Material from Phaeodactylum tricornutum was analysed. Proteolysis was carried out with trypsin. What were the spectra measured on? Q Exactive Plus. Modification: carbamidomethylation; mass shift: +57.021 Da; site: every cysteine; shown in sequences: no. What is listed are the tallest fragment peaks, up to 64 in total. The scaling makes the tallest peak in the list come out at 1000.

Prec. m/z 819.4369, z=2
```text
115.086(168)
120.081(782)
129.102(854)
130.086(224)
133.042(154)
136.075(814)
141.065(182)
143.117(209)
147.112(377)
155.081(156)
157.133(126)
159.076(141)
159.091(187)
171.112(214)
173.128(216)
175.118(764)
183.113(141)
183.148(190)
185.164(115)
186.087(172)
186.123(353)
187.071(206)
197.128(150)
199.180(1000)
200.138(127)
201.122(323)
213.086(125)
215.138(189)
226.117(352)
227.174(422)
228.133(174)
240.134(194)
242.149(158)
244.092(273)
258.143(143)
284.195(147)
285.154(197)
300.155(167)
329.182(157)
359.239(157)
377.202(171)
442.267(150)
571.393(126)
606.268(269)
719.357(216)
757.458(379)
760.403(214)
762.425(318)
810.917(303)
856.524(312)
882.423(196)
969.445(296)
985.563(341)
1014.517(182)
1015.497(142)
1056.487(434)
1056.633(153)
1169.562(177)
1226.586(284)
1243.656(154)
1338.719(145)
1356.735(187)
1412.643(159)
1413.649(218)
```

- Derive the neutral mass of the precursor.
  A neutral mass of 1636.859 Da follows from (m/z − 1.00728) × 2.

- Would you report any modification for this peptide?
  No, none to report.

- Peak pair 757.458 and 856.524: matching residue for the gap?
  Spacing 99.066 -> valine (V), residue mass 99.068.

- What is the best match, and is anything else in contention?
  QGNGPQAEVGELVAIR (0.99)

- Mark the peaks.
  175.118 y1, 186.087 b2, 359.239 y3, 571.393 y5, 757.458 y7, 810.917 p-NH3 2+, 856.524 y8, 985.563 y9, 1338.719 y13

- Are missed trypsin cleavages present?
  None.